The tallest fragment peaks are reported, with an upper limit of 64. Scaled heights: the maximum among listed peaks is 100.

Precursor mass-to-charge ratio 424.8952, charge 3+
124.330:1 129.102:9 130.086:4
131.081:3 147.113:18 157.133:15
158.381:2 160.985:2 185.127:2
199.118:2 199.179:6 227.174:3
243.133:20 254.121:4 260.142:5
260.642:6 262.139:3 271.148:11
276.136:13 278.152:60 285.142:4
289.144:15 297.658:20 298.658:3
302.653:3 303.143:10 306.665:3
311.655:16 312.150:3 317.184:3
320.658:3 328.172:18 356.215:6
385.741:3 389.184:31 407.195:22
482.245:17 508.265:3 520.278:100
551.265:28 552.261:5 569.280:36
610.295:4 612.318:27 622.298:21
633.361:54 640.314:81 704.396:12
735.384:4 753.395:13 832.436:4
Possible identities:
#1 NRGPGSAILEMK (99%)
Modifications: none
Bonds covered: 9 of 11
Organism: Homo sapiens
Peak identities: y1-H2O = 129.102; y1-NH3 = 130.086; y1 = 147.113; int AI-CO = 157.133; int AI = 185.127; int IL-CO = 199.179; int IL = 227.174; int LE = 243.133; b2-NH3 = 254.121; y2-H2O = 260.142; y4^2+ = 260.642; b2 = 271.148; b6-H2O^2+ = 276.136; y2 = 278.152; b6^2+ = 285.142; b7-H2O^2+ = 311.655; b7-NH3^2+ = 312.150; y5^2+ = 317.184; b7^2+ = 320.658; b3 = 328.172; int ILE = 356.215; y3-H2O = 389.184; y3 = 407.195; b5 = 482.245; y4 = 520.278; b6-H2O = 551.265; b6 = 569.280; a7 = 612.318; b7-H2O = 622.298; y5 = 633.361; b7 = 640.314; y6 = 704.396; b8-H2O = 735.384; b8 = 753.395

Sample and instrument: Organism: Homo sapiens. The protein sample was treated with trypsin for digestion. Frag. method: HCD.